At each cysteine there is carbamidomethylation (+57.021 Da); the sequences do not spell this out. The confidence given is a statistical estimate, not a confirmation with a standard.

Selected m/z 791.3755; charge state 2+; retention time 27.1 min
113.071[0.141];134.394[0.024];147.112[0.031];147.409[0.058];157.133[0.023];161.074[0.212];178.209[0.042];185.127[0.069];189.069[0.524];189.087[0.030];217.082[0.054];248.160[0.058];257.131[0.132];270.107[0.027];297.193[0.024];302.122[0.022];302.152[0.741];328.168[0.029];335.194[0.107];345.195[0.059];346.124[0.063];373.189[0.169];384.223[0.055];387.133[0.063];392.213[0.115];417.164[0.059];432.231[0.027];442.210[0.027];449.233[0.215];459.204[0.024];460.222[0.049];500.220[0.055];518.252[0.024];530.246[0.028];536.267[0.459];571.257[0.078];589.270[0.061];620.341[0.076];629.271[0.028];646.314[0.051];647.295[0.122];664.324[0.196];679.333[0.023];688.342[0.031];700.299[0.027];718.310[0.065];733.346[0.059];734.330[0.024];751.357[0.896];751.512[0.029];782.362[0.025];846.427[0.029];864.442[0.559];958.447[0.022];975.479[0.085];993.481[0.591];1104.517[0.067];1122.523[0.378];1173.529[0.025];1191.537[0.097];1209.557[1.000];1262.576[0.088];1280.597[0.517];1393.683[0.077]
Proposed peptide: GMLASEELSQSGGSTK
Confidence: 0.99
Close rivals: nothing close
Calculated monoisotopic mass: 1580.7352 Da | Precursor error: +0.8 ppm | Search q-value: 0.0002 | Precursor neutral mass: 1580.736 Da | Residues whose order the peaks leave open: G1-M2
Annotated peaks: 147.11 y1, 248.16 y2, 335.19 y3, 392.21 y4, 449.23 y5, 536.27 y6, 664.32 y7, 751.36 y8, 864.44 y9, 993.48 y10, 1122.52 y11, 1209.56 y12, 1280.60 y13, 1393.68 y14, 189.07 b2, 302.15 b3, 373.19 b4, 460.22 b5, 589.27 b6, 718.31 b7, 518.25 y6-H2O, 646.31 y7-H2O, 647.30 y7-NH3, 733.35 y8-H2O, 734.33 y8-NH3, 846.43 y9-H2O, 975.48 y10-H2O, 1104.52 y11-H2O, 1191.54 y12-H2O, 1262.58 y13-H2O, 688.34 y14-H2O^2, 442.21 b5-H2O, 571.26 b6-H2O, 700.30 b7-H2O, 161.07 a2, 345.20 a4, 432.23 a5, 782.36 precursor-H2O^2, 157.13 internal LA-CO, 185.13 internal LA, 189.09 internal ST, 217.08 internal SE, 346.12 internal SEE, 417.16 internal ASEE, 459.20 internal SEEL

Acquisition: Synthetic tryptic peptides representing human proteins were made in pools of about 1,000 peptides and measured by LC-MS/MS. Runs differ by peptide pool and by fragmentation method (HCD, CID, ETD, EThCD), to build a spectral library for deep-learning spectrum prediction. Synthetic tryptic peptide pools, 1 h LC gradient, Orbitrap Fusion Lumos, DDA with HCD, ion trap CID, ETD fragmentation methods. The sample: run type: standard; material: synthetic tryptic peptide pool. The method of fragmentation was HCD. No biological sample was used; the peptides were synthesised.